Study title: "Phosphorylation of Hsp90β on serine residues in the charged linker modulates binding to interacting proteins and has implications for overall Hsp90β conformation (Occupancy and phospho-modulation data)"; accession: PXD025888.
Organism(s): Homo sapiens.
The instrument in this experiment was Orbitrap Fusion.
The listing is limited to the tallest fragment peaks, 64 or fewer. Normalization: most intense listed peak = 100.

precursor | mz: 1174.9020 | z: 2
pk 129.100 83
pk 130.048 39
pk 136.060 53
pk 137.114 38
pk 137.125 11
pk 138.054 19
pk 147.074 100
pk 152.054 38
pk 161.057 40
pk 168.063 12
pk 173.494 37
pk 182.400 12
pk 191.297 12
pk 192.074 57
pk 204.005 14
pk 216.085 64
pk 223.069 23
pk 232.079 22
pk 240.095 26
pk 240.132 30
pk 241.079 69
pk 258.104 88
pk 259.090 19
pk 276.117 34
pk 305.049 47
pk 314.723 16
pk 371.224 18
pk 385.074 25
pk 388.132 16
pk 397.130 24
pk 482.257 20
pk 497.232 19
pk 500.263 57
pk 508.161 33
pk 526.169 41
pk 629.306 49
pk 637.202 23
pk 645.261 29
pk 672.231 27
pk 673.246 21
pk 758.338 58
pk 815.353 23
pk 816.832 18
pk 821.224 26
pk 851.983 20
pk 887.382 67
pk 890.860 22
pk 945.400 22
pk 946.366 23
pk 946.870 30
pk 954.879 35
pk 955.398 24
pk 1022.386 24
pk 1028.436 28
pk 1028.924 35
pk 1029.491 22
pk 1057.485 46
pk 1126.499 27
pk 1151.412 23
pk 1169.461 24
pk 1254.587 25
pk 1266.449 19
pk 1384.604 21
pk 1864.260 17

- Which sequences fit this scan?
    LEKEEEEGIS(ph)QES(ph)S(ph)EEEQ (confidence 0.99)

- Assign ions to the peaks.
  y1-NH3 (130.048), y1 (147.074), y2-H2O (258.104), y2-NH3 (259.090), y2 (276.117), b3 (371.224), y3-NH3 (388.132), b4-H2O (482.257), b4 (500.263), b5 (629.306), b6 (758.338), b7 (887.382), a9 (1029.491), b9 (1057.485), b10-H3PO4 (1126.499), b11-H3PO4 (1254.587)

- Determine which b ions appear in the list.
  b3, b4, b5, b6, b7 and b9.

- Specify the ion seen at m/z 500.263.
  m/z 500.263, ion b4, the first 4 residues (LEKE), charge 1+.

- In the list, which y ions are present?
  y1 and y2.